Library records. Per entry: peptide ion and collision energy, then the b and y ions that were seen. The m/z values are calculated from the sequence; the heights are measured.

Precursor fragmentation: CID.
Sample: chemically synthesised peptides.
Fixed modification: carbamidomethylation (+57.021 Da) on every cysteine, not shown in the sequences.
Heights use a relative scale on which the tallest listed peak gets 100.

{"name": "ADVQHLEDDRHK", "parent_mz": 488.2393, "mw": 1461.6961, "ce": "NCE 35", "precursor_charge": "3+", "mz": [147.113, 187.071, 220.640, 276.132, 278.154, 284.172, 286.140, 332.674, 335.667, 397.196, 400.188, 414.198, 440.273, 454.709, 456.730, 512.223, 525.260, 551.257, 555.300, 589.289, 590.273, 638.823, 658.803, 664.341, 670.327, 696.337, 793.384, 799.369, 908.411, 912.453, 1023.438, 1179.539], "intensity": [5, 23, 8, 3, 54, 3, 14, 4, 11, 6, 12, 18, 36, 36, 22, 5, 71, 25, 11, 54, 39, 100, 58, 14, 10, 50, 8, 4, 55, 2, 7, 1], "annotation": ["y(1)", "b(2)", "y(3)(2+)", "b(5)(2+)", "y(4)(2+)", "y(2)", "b(3)", "b(6)(2+)", "y(5)(2+)", "b(7)(2+)", "y(6)(2+)", "b(4)", "y(3)", "b(8)(2+)", "y(7)(2+)", "b(9)(2+)", "y(8)(2+)", "b(5)", "y(4)", "y(9)(2+)", "b(10)(2+)", "y(10)(2+)", "b(11)(2+)", "b(6)", "y(5)", "y(11)(2+)", "b(7)", "y(6)", "b(8)", "y(7)", "b(9)", "b(10)"]}

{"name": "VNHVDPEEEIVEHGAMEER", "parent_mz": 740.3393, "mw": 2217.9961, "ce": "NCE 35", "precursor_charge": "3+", "mz": [225.627, 283.140, 304.162, 331.666, 351.178, 396.188, 415.185, 433.204, 450.246, 479.706, 525.230, 529.240, 564.245, 565.273, 581.772, 585.782, 631.307, 635.282, 650.304, 662.326, 692.303, 695.828, 714.825, 764.357, 779.346, 791.368, 792.868, 828.387, 829.362, 885.386, 893.907, 920.411, 934.920, 958.405, 1003.450, 1022.949, 1049.453, 1057.473, 1060.471, 1162.537, 1170.557, 1261.606, 1390.649], "intensity": [3, 2, 11, 2, 12, 2, 11, 8, 9, 5, 8, 9, 7, 18, 6, 8, 6, 9, 5, 3, 30, 13, 9, 7, 4, 4, 3, 88, 29, 100, 7, 6, 70, 34, 14, 10, 8, 12, 2, 3, 2, 3, 4], "annotation": ["b(4)(2+)", "b(5)(2+)", "y(2)", "b(6)(2+)", "b(3)", "b(7)(2+)", "y(7)(2+)", "y(3)", "b(4)", "y(8)(2+)", "b(9)(2+)", "y(9)(2+)", "y(4)", "b(5)", "b(10)(2+)", "y(10)(2+)", "b(11)(2+)", "y(5)", "y(11)(2+)", "b(6)", "y(6)", "b(12)(2+)", "y(12)(2+)", "b(13)(2+)", "y(13)(2+)", "b(7)", "b(14)(2+)", "b(15)(2+)", "y(7)", "y(15)(2+)", "b(16)(2+)", "b(8)", "y(16)(2+)", "y(8)", "y(17)(2+)", "b(18)(2+)", "b(9)", "y(9)", "y(18)(2+)", "b(10)", "y(10)", "b(11)", "b(12)"]}

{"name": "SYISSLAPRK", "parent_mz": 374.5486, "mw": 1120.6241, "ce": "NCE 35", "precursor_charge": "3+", "mz": [251.103, 336.214, 364.187, 379.730, 400.267, 436.272, 471.304, 517.803], "intensity": [11, 1, 1, 3, 2, 100, 1, 4], "annotation": ["b(2)", "y(6)(2+)", "b(3)", "y(7)(2+)", "y(3)", "y(8)(2+)", "y(4)", "y(9)(2+)"]}

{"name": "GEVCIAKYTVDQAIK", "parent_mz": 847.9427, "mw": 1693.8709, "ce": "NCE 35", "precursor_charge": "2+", "mz": [260.197, 286.140, 331.234, 387.721, 446.170, 459.293, 461.229, 469.253, 511.752, 533.301, 559.254, 561.287, 568.819, 574.320, 618.800, 625.361, 630.292, 673.388, 682.829, 705.376, 718.348, 754.911, 758.387, 774.436, 819.432, 921.450, 937.499, 1022.498, 1065.594, 1121.566, 1136.631, 1236.593, 1249.715, 1364.651, 1409.746, 1435.689, 1548.773], "intensity": [5, 5, 4, 2, 9, 38, 3, 2, 3, 1, 14, 3, 2, 17, 6, 6, 15, 18, 7, 31, 22, 100, 8, 51, 49, 31, 97, 11, 61, 16, 96, 79, 25, 8, 8, 18, 17], "annotation": ["y(2)", "b(3)", "y(3)", "y(7)(2+)", "b(4)", "y(4)", "b(8)(2+)", "y(8)(2+)", "b(9)(2+)", "y(9)(2+)", "b(5)", "b(10)(2+)", "y(10)(2+)", "y(5)", "b(11)(2+)", "y(11)(2+)", "b(6)", "y(6)", "b(12)(2+)", "y(12)(2+)", "b(13)(2+)", "y(13)(2+)", "b(7)", "y(7)", "y(14)(2+)", "b(8)", "y(8)", "b(9)", "y(9)", "b(10)", "y(10)", "b(11)", "y(11)", "b(12)", "y(12)", "b(13)", "b(14)"]}